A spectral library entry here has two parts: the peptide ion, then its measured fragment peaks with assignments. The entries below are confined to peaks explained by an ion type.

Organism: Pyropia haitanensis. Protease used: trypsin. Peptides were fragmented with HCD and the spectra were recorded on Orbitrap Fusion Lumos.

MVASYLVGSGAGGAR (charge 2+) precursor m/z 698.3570
136.075 = 13 imm Y
175.118 = 21 y1
203.120 = 52 a2
231.116 = 36 b2
302.154 = 12 b3
304.130 = 14 int ASY-H2O
322.141 = 5 int ASY
371.176 = 12 b4-H2O
389.184 = 8 b4
488.258 = 12 y6
552.248 = 5 b5
575.290 = 16 y7
632.314 = 100 y8
647.327 = 5 b6-H2O
731.382 = 91 y9
844.466 = 73 y10
1007.530 = 33 y11
1036.520 = 7 b11
1094.560 = 35 y12
1165.596 = 55 y13
1221.577 = 6 b14
Reliability: 99%

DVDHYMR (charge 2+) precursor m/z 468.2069
110.071 = 16 imm H
158.092 = 2 y1-NH3
175.119 = 19 y1
187.107 = 100 a2
197.095 = 1 b2-H2O
215.102 = 14 b2
225.097 = 7 int DH-CO
253.093 = 15 int DH
273.134 = 2 int HY-CO
289.132 = 2 y2-NH3
301.128 = 4 int HY
303.645 = 42 y4++
306.160 = 16 y2
330.134 = 1 b3
352.153 = 11 y5-H2O++
352.650 = 6 y5-NH3++
361.159 = 32 y5++
401.687 = 6 y6-H2O++
410.693 = 10 y6++
452.195 = 4 y3-NH3
459.202 = 3 p-H2O++
459.692 = 6 p-NH3++
547.195 = 2 int DHYM
589.254 = 4 y4-NH3
602.258 = 2 a5
606.280 = 62 y4
630.253 = 4 b5
704.286 = 5 y5-NH3
721.305 = 72 y5
Reliability: 95%

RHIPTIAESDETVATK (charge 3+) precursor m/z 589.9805
147.113 = 32 y1
171.112 = 25 int VA
201.086 = 27 int AE
248.162 = 53 y2
294.172 = 39 b2
303.179 = 36 b5++
350.718 = 33 b6-H2O++
359.719 = 25 b6++
407.252 = 70 b3
587.350 = 46 b5-H2O
605.353 = 100 b5
648.367 = 31 y6
718.444 = 49 b6
763.372 = 44 y7
850.414 = 94 y8
979.452 = 70 y9
1050.495 = 75 y10
Reliability: 99%

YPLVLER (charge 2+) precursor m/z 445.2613
136.075 = 56 imm Y
175.118 = 23 y1
233.129 = 18 a2
363.729 = 42 y6++
417.245 = 33 y3
516.316 = 90 y4
629.400 = 100 y5
726.454 = 47 y6
Reliability: 99%

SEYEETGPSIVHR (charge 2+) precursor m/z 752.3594
136.075 = 48 imm Y
175.119 = 37 y1
189.090 = 14 a2
217.082 = 54 b2
265.120 = 15 int EY-CO
293.115 = 42 int EY
312.180 = 20 y2
380.146 = 13 b3
411.251 = 22 y3
638.242 = 10 b5
708.416 = 52 y6
765.440 = 100 y7
866.489 = 93 y8
977.514 = 16 y9-H2O
995.534 = 68 y9
1107.553 = 12 y10-NH3
1124.578 = 46 y10
1287.636 = 20 y11
Reliability: 99%